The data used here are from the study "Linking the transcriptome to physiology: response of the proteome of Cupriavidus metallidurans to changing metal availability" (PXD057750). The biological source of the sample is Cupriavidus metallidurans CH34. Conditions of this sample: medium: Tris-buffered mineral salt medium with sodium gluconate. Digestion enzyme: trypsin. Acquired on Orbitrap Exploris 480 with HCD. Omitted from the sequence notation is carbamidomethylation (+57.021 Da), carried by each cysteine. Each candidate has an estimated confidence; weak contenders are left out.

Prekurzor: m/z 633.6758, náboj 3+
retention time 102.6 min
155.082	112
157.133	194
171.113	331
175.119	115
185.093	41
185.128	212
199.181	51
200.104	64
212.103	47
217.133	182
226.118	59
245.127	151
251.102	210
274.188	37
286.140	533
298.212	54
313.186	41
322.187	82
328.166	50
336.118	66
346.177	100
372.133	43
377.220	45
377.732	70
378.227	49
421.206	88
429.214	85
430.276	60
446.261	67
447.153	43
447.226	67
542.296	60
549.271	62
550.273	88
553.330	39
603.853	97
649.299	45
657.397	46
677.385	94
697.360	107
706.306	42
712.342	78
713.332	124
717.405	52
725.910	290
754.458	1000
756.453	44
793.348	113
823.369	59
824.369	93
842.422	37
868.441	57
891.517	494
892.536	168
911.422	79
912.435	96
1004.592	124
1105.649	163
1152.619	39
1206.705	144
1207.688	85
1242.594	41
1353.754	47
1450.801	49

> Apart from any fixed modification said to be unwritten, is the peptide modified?
No, nothing to report.

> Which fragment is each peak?
  175.119 y1 +R
  274.188 y2 +V
  430.276 y4 +GV
  657.397 y6 +NL
  754.458 y7 +P
  377.732 y7²⁺
  891.517 y8 +H
  446.261 y8²⁺
  1004.592 y9 +L
  1105.649 y10 +T
  553.330 y10²⁺
  1206.705 y11 +T
  603.853 y11²⁺
  1353.754 y12 +F
  677.385 y12²⁺
  1450.801 y13 +P
  725.910 y13²⁺
  171.113 b2 +VA
  286.140 b3 +D
  717.405 y13-NH3²⁺
  212.103 int PN
  217.133 int PF-CO
  245.127 int PF
  328.166 int PFT-H2O
  346.177 int PFT
  447.226 int PFTT

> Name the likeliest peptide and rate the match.
VADYPFTTLHPNLGVVR
Certainty: 99%

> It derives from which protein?
GTPase Obg (obg, Q1LIQ0), residues 186 to 202.

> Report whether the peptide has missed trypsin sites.
Zero missed sites.

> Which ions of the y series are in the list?
y1, y2, y4, y6, y7, y8, y9, y10, y11, y12 and y13.